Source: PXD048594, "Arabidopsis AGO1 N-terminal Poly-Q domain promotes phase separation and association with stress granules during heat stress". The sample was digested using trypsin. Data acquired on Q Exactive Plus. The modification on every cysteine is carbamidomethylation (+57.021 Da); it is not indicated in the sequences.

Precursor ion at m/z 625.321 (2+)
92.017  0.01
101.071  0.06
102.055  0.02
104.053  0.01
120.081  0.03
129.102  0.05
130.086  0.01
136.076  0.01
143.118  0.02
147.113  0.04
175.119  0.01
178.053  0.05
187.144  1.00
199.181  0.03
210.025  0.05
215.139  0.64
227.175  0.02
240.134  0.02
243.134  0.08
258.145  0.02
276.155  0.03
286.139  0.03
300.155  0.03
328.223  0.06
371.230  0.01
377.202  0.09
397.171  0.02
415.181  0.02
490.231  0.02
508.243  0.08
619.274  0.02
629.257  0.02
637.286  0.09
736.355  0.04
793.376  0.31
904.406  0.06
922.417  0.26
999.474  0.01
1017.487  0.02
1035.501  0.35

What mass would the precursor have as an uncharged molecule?
It comes to 1248.627 Da, via (m/z − 1.00728) × 2.

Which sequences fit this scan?
* TLLEGVEMTEK, confident

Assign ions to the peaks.
| m/z | ion |
|---|---|
| 102.055 | imm. E |
| 104.053 | imm. M |
| 129.102 | y1-H2O |
| 130.086 | y1-NH3 |
| 147.113 | y1 |
| 187.144 | a2 |
| 199.181 | int LL-CO |
| 215.139 | b2 |
| 227.175 | int LL |
| 243.134 | int LE |
| 258.145 | y2-H2O |
| 276.155 | y2 |
| 286.139 | int EGV |
| 300.155 | int LEG |
| 328.223 | b3 |
| 377.202 | y3 |
| 415.181 | int EGVE |
| 490.231 | y4-H2O |
| 508.243 | y4 |
| 619.274 | y5-H2O |
| 637.286 | y5 |
| 736.355 | y6 |
| 793.376 | y7 |
| 904.406 | y8-H2O |
| 922.417 | y8 |
| 1017.487 | y9-H2O |
| 1035.501 | y9 |

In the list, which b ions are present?
b2 and b3.

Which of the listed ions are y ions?
y1, y2, y3, y4, y5, y6, y7, y8 and y9.